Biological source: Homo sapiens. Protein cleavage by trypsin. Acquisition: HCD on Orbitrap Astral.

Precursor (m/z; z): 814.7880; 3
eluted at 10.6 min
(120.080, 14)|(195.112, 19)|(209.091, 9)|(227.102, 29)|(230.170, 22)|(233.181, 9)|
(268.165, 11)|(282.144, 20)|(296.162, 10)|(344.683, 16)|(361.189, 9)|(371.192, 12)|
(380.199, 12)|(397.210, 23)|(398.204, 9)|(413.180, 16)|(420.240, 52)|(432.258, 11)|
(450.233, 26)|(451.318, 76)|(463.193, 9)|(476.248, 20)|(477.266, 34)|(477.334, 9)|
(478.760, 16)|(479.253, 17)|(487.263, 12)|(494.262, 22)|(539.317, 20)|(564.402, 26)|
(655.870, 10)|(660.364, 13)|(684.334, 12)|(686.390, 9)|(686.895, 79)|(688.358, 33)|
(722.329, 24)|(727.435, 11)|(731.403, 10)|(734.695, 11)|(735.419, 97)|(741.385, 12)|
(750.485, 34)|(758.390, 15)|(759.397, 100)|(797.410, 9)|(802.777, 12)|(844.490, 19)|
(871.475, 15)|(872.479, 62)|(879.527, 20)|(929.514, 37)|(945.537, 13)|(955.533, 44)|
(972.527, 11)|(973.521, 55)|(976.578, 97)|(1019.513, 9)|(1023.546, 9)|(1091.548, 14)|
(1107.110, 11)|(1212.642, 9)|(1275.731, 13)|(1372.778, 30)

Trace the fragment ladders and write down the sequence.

At charge 3+, a precursor m/z of 814.7880 gives a neutral mass of 2441.342 Da.

y ions: C-terminus first, starting mass water plus a proton (19.018):
y1 451.318: +432.300 = K(+304.21)
y2 564.402: +113.084 = L/I
y3 750.485: +186.083 = W
y4 879.527: +129.042 = E
y5 976.578: +97.051 = P
y ion 1275.731: +299.153 = a mass that would fit L/I + W
y ion 1372.778: +97.047 = P
Interval from the last y ion to the full peptide (MH+): 1069.57 = a gap of unknown composition

b series, N-terminal end first, starting from the mass of a proton (1.007):
b1 420.240: +419.233 = D with the terminal +304.21
b2 477.266: +57.026 = G
b4 688.358: +211.092 = a mass that would fit N + P
b5 759.397: +71.039 = A
b6 872.479: +113.082 = L/I
b7 973.521: +101.042 = T

Between the cleavages of b 973.521 and y 1372.778, by the precursor mass: 97.06 = P

Partial sequence: (+304.21)-DG{211.092}ALTPP{299.153}PEWLK(+304.21). Each L may be isoleucine.

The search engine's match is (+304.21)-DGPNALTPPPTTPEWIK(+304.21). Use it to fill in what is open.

The gap of 211.092 is PN, calculated 211.096.
The gap of 299.153 is PTT, calculated 299.148.
Its calculated mass is 2441.345 Da, and the precursor gives 2441.342.

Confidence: 99%
Fragment matches:
y1	451.32
y2	564.40
y3	750.49
y4	879.53
y5	976.58
y6(2+)	539.32
y8	1275.73
y9	1372.78
y9(2+)	686.90
y10(2+)	735.42
b1	420.24
b2	477.27
b4	688.36
b5	759.40
b6	872.48
b7	973.52
b5-H2O	741.39
a4	660.36
a5	731.40
a6	844.49
a7	945.54
internal PP	195.11
internal PE-H2O	209.09
internal PE	227.10
internal TPP	296.16
internal PPTT	397.21
internal PEW	413.18
internal PPPTT	494.26